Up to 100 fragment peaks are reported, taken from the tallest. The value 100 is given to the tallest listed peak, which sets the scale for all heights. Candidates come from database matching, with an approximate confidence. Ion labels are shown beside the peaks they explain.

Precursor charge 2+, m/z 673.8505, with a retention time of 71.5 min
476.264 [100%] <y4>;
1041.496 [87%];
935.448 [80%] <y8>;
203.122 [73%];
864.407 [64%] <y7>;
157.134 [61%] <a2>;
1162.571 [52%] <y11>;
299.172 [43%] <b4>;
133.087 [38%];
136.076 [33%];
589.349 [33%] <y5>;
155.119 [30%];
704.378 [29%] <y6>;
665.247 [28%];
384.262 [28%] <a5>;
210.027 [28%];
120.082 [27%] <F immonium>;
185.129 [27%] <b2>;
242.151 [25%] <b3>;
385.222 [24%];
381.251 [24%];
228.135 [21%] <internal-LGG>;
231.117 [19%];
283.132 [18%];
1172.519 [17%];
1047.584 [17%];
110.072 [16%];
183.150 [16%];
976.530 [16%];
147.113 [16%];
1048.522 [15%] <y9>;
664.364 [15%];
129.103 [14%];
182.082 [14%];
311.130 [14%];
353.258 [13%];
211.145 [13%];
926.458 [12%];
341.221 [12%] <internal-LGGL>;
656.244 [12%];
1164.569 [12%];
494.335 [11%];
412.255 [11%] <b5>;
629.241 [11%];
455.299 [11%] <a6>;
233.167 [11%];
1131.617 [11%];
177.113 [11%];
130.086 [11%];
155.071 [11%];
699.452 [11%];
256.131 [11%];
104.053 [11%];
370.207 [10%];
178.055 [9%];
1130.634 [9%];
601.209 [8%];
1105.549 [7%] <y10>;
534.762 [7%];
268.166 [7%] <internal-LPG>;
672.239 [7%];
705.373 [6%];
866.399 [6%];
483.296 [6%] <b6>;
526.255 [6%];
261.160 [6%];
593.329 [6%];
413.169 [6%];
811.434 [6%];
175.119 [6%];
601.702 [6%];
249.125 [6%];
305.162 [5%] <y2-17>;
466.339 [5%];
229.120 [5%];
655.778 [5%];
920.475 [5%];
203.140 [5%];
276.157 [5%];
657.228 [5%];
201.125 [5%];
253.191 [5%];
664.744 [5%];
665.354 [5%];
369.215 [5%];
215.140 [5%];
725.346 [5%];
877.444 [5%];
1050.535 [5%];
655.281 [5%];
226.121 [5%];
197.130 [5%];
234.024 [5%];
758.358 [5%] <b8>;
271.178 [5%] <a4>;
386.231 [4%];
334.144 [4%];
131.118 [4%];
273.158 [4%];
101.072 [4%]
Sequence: ALGGLAC[+57.0215]DLPGRF (high)
Chemical formula: C59H95N17O17S | Calculated monoisotopic mass: 1345.6813 Da | Mass error: +3.9 ppm | Explained intensity: 41% | Cleavages seen: 8 of 12 | Organism: Homo sapiens | Measured neutral mass: 1345.686 Da | Termini: one end was not made by the enzyme | Order taken from the database: A1-L2, P10-F13

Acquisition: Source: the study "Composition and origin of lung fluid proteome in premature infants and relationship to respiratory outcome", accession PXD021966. In terms of species, the sample is from Homo sapiens. Sample conditions: material: tracheal aspirate; clinical group: intubated premature infant with lung injury. The protease here was trypsin. Measured on Q Exactive (HCD).